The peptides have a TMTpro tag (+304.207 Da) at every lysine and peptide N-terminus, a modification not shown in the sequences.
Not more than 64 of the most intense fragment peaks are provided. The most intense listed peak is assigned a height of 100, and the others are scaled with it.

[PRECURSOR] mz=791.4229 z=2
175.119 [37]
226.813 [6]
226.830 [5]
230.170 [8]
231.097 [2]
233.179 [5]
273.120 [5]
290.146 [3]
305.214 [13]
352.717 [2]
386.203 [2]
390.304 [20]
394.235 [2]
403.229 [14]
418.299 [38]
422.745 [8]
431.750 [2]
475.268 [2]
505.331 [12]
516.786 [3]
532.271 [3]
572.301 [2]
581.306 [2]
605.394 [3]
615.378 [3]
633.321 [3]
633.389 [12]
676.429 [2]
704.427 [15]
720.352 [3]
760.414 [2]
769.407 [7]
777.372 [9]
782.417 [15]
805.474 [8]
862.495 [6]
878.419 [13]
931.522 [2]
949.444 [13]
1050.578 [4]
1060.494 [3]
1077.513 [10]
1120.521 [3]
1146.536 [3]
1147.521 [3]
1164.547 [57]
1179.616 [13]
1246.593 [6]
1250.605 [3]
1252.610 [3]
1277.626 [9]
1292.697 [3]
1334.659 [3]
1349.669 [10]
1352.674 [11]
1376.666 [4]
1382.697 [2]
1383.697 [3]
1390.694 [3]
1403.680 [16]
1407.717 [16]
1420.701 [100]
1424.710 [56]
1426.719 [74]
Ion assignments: 175.119 y1, 290.146 y2, 403.229 y3, 532.271 y4, 633.321 y5, 720.352 y6, 777.372 y7, 878.419 y8, 1077.513 y10, 1164.547 y11, 418.299 b1, 505.331 b2, 633.389 b3, 704.427 b4, 805.474 b5, 862.495 b6, 1050.578 b8, 1179.616 b9, 1292.697 b10, 1407.717 b11, 273.120 y2-NH3, 386.203 y3-NH3, 1060.494 y10-NH3, 1146.536 y11-H2O, 1147.521 y11-NH3, 615.378 b3-H2O, 931.522 b7-H2O, 1390.694 b11-NH3, 390.304 a1, 605.394 a3, 676.429 a4, 782.417 precursor-H2O(2+), 231.097 TE internal, 305.214 whole tag
Best match: ISQATGSTEIDR
Match confidence: 99%
Competing matches: none in contention
Mods: only the fixed ones | Monoisotopic mass: 1580.8331 Da | Error: -1.1 ppm | Matched intensity: 49% | Backbone bonds with an ion: 11 of 11 | Residues the ladder does not order: none

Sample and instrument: Digested with trypsin. Which instrument? Orbitrap Fusion Lumos.